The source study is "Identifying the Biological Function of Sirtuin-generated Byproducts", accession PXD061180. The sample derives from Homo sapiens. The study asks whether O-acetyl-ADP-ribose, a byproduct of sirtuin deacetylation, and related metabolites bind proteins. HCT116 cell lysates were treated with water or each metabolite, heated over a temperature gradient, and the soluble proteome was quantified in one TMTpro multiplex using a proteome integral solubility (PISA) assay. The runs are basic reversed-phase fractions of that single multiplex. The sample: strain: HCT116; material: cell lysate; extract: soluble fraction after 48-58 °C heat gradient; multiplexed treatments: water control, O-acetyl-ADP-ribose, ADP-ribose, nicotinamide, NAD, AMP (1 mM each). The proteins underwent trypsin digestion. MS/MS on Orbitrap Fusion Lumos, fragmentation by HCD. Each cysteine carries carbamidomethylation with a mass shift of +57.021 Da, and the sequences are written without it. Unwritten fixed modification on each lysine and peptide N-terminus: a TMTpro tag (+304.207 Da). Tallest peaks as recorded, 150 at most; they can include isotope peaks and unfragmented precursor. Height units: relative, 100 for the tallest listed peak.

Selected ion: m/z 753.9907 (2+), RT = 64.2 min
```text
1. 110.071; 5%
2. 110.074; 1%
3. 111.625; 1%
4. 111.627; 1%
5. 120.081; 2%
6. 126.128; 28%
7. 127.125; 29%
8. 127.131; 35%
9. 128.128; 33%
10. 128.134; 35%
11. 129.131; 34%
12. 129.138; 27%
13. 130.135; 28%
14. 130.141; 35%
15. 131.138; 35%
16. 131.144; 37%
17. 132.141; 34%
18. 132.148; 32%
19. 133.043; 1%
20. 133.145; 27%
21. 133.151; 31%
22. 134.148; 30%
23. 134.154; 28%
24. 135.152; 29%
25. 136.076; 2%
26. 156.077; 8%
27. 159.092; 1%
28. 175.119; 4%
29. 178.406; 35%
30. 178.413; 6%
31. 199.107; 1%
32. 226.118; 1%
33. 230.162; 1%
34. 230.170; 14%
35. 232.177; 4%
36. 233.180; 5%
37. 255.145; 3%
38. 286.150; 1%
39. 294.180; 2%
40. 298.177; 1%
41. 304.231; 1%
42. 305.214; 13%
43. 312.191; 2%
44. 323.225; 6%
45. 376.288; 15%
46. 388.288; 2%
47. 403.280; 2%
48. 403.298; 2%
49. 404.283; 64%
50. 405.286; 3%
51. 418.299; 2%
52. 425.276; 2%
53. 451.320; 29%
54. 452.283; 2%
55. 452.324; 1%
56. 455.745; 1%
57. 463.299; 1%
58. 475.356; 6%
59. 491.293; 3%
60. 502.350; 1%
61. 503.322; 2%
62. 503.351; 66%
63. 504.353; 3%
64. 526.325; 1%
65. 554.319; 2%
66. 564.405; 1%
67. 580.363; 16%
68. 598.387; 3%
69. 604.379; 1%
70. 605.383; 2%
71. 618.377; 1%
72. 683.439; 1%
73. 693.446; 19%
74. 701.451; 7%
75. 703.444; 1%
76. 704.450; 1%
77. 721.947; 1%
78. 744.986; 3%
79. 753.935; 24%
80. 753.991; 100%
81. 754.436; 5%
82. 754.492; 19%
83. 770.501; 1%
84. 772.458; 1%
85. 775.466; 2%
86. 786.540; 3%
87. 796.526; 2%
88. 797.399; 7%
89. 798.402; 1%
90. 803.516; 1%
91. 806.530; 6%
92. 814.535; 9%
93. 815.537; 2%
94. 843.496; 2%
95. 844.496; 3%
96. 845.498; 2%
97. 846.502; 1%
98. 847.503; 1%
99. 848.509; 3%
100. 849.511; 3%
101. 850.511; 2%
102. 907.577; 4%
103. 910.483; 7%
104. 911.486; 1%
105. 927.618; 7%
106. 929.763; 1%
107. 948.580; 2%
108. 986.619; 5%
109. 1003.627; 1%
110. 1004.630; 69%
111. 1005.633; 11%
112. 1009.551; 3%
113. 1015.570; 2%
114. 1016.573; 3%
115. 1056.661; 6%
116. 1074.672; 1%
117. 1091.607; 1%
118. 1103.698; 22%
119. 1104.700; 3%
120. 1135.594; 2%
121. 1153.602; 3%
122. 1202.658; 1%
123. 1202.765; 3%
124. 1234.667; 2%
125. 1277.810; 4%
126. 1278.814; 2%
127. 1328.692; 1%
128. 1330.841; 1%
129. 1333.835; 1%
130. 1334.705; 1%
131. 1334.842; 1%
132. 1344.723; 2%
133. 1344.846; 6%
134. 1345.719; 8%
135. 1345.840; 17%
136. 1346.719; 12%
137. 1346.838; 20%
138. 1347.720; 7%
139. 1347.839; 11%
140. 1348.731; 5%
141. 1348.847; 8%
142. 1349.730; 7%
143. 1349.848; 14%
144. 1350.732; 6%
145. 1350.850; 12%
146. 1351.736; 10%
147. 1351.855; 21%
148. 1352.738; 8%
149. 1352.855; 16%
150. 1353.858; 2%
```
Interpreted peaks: 753.991 -> prec^2; 1004.630 -> y6; 503.351 -> b2; 404.283 -> b1; 131.144 -> tag reporter; 128.134 -> tag reporter; 127.131 -> tag reporter; 131.138 -> tag reporter; 130.141 -> tag reporter; 129.131 -> tag reporter; 132.141 -> tag reporter; 128.128 -> tag reporter; 132.148 -> tag reporter; 133.151 -> tag reporter; 134.148 -> tag reporter; 127.125 -> tag reporter; 135.152 -> tag reporter; 451.320 -> y1; 126.128 -> tag reporter; 130.135 -> tag reporter; 134.154 -> tag reporter; 129.138 -> tag reporter; 133.145 -> tag reporter; 1103.698 -> y7; 693.446 -> y3; 754.492 -> prec^2+i; 376.288 -> a1; 305.214 -> whole tag; 1005.633 -> y6+i; 814.535 -> b5; 475.356 -> a2; 1056.661 -> b7; 986.619 -> y6-18; 405.286 -> b1+i; 1104.700 -> y7+i; 504.353 -> b2+i; 786.540 -> a5; 744.986 -> prec-18^2; 312.191 -> int ITP; 796.526 -> b5-18; 815.537 -> b5+i; 294.180 -> int ITP-18; 199.107 -> int TP; 452.324 -> y1+i; 564.405 -> y2
Peptide call: VVITPEIK
Posterior probability: 30%